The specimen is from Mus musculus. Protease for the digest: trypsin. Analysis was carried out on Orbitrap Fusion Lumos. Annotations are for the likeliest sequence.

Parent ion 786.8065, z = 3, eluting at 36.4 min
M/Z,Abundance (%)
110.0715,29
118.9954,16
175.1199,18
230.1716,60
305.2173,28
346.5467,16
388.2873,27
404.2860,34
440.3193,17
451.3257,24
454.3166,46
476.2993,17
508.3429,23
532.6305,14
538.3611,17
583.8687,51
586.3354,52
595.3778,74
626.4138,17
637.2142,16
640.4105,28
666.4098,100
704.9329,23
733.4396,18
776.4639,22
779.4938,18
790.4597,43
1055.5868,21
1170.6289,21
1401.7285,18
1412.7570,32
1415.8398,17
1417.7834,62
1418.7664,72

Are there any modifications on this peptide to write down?
Yes. What should be reported: a TMTpro tag on the N-terminus, a TMTpro tag on K1, carbamidomethylation on C5 and a TMTpro tag on K14.

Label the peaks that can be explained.
451.3257 is y1 +K(+304.21); 508.3429 is y2 +G; 595.3778 is y3 +S; 666.4098 is y4 +A; 779.4938 is y5 +I; 454.3166 is b3(2+) +(+304.21)-K(+304.21)AV; 583.8687 is b5(2+) +VC(+57.02); 640.4105 is b6(2+) +I; 704.9329 is b7(2+) +E; 733.4396 is b8(2+) +G; 790.4597 is b9(2+) +N; 305.2173 is tag ion

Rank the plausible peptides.
(+304.21)-K(+304.21)AVVC(+57.02)IEGNIASGK(+304.21)
Confidence in the match: 0.99

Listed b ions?
b3, b5, b6, b7, b8 and b9.